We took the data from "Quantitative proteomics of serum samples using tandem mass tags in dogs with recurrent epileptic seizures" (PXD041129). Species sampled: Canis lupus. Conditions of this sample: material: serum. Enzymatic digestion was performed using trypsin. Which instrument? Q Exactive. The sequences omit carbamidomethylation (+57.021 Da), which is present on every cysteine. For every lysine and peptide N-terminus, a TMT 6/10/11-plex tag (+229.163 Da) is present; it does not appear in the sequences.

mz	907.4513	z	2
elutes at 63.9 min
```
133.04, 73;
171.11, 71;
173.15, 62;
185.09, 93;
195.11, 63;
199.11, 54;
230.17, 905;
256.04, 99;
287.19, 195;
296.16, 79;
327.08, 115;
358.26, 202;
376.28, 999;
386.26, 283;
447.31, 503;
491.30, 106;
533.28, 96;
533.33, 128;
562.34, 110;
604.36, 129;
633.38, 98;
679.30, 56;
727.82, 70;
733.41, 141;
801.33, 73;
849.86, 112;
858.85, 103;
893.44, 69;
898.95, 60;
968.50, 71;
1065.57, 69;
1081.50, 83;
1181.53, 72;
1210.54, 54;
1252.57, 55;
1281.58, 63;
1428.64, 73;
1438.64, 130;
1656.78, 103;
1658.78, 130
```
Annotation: 376.28 is y1 +K, 491.30 is y2 +D, 562.34 is y3 +A, 633.38 is y4 +A, 1081.50 is y7 +CCQ, 1210.54 is y8 +E, 1281.58 is y9 +A, 1428.64 is y10 +F, 287.19 is b1 +G, 386.26 is b2 +V, 533.33 is b3 +F, 604.36 is b4 +A, 733.41 is b5 +E, 893.44 is b6 +C, 1181.53 is b8 +CQ, 1252.57 is b9 +A, 1438.64 is b11 +AD, 358.26 is a2, 133.04 is imm(C(cam)), 230.17 is tag ion
ID: GVFAECCQAADK
Match probability: 0.99
PTMs: only the fixed ones
Formula: C71[13C]8H126N18[15N]2O24S2
Monoisotopic mass: 1812.8904 Da
Intensity explained: 66%
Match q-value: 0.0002
Protein: Albumin (ALB, P49822)
Protein positions: 187-198
Organism: Canis lupus
Observed mass: 1812.888 Da
Residues whose order the peaks leave open: C7-Q8